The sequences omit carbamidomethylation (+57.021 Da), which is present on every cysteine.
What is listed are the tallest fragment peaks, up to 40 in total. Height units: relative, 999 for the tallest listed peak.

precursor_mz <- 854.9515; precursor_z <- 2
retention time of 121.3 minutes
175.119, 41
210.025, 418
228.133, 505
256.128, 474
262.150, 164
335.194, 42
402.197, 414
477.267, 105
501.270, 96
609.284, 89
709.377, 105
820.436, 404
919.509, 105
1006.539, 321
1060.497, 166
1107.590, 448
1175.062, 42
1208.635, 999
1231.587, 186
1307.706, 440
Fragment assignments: 335.194 = y3 +TSK; 477.267 = y5 +AA; 820.436 = y8 +TEI; 919.509 = y9 +V; 1006.539 = y10 +S; 1107.590 = y11 +T; 1208.635 = y12 +T; 1307.706 = y13 +V; 402.197 = b4; 501.270 = b5 +V; 709.377 = y14-H2O++; 256.128 = b3-H2O; 228.133 = VQ internal
Peptide: SSVQVTTSVTEIAATSK (99%)
Modified residues: none
Chemical formula: C71H125N19O29
Intensity explained: 80%
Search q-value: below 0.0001
Precursor neutral mass: 1707.888 Da

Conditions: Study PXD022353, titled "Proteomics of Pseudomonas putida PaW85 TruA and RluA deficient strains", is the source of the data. Derived from Pseudomonas putida KT2440. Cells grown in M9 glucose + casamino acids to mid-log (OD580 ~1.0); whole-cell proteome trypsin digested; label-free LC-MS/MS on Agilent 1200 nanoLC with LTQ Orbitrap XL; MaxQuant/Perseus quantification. Recorded for this sample: strain: PaW85 (KT2440 isogenic); material: whole cells; genotype: truA deletion; medium: M9 glucose + casamino acids; time: mid-log phase. The digest was prepared with trypsin. The measurements were made on LTQ Orbitrap XL.